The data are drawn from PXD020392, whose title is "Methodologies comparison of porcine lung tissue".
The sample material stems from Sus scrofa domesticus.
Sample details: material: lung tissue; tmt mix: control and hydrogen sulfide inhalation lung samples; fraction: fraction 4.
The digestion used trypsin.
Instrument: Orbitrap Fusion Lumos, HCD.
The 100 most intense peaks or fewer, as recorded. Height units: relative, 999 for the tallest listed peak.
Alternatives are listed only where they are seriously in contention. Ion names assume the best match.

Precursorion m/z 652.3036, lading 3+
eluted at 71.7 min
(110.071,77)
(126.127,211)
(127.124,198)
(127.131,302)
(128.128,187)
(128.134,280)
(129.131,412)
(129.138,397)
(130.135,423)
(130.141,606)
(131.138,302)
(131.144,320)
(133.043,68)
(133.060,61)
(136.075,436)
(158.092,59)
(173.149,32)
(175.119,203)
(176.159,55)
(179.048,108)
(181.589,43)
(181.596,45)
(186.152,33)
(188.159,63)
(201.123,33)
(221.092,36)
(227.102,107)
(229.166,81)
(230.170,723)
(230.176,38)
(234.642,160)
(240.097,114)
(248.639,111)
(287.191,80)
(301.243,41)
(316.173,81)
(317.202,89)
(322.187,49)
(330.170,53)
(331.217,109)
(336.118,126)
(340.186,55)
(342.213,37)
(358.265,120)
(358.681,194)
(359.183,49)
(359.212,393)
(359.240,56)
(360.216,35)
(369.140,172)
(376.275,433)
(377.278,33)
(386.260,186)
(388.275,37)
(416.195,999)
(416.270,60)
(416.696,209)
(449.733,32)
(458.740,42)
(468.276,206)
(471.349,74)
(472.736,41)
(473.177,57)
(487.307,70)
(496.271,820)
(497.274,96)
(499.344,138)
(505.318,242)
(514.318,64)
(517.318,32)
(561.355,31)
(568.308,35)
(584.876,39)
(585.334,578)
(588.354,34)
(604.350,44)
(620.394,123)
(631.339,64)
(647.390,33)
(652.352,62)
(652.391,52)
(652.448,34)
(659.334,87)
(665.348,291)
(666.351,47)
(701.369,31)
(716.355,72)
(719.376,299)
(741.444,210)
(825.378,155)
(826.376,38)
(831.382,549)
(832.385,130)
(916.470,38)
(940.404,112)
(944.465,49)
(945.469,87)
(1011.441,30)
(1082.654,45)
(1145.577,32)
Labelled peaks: y1 +K[TMT6plex] 376.275, y2 +E 505.318, y3 +C[Carbamidomethyl] 665.348, y4 +C[Carbamidomethyl] 825.378, y5 +D 940.404, y6 +A 1011.441, b1 +[TMT6plex]-E 359.212, b2 +H 496.271, b2^2+ 248.639, b3 +Y 659.334, b3^2+ 330.170, b4 +G 716.355, b4^2+ 358.681, b5 +D 831.382, b5^2+ 416.195, b6 +L 944.465, b6^2+ 472.736, y1-H2O 358.265, y2-H2O 487.307, a1 331.217, a2 468.276, a3 631.339, a6 916.470, internal YG 221.092, internal YGD 336.118, internal HYGD 473.177, imm H 110.071, imm C(cam) 133.043, imm Y 136.075, whole tag 230.170, tag reporter 126.127, tag reporter 127.124, tag reporter 127.131, tag reporter 128.128, tag reporter 128.134, tag reporter 129.131, tag reporter 129.138, tag reporter 130.135, tag reporter 130.141, tag reporter 131.138, tag reporter 131.144, b4^2+ isotope 359.183, b1 isotope 360.216, y1 isotope 377.278, b5^2+ isotope 416.696, b2 isotope 497.274, y3 isotope 666.351, y4 isotope 826.376, b5 isotope 832.385
Best match: [TMT6plex]-EHYGDLADC[Carbamidomethyl]C[Carbamidomethyl]EK[TMT6plex]
Estimated probability: 99%
Modified residues: a TMT 6/10/11-plex tag on the N-terminus, carbamidomethylation on C9, carbamidomethylation on C10 and a TMT 6/10/11-plex tag on K12
Elemental formula: C76[13C]8H129N19[15N]2O28S2
Mass error: -3.9 ppm
Share of listed intensity explained: 72%
Backbone bonds with an ion: 11 of 11
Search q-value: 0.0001
Stretches of unproven order: none
Likely also present: [TMT6plex]-SVTSDPELAR, charge 2, m/z 652.36; its peaks: y1 175.119, y3 359.240, b2 416.270, b3 517.318, y5 585.334, b4 604.350, b5 719.376, b7 945.469